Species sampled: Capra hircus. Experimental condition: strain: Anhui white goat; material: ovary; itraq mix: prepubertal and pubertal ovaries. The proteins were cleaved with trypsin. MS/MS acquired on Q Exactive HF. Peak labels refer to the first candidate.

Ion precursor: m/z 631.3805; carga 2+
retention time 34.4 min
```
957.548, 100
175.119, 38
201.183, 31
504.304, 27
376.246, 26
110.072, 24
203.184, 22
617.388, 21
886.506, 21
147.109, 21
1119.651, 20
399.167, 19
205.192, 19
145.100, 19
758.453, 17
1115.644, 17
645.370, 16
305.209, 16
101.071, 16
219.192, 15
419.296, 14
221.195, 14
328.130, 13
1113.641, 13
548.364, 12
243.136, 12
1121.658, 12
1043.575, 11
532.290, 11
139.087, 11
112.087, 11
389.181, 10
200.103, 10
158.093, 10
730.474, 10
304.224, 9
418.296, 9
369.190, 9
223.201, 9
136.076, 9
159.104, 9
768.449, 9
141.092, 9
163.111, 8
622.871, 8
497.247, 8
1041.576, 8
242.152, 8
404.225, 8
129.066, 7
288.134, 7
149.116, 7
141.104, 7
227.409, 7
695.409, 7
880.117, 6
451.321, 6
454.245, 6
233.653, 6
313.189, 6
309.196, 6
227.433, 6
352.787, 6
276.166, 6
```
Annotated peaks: Imm-Q 101.071 | Imm-R-NH3 112.087 | y1-NH3+ 158.093 | y1+ 175.119 | y2+ 276.166 | b1+ 376.246 | y3+ 404.225 | b2+ 504.304 | y4+ 532.290 | b3+ 617.388 | precursor-NH3++ 622.871 | y5+ 645.370 | b4+ 730.474 | y6+ 758.453 | y7+ 886.506
Assignment: (itraq8)-AQLLQQTR
Probability: 0.99
Lower-ranked matches: none close
Mods: an iTRAQ 8-plex tag on the N-terminus; Theoretical neutral mass: 1260.7457 Da; Error: +0.6 ppm; Backbone bonds with an ion: 7 of 7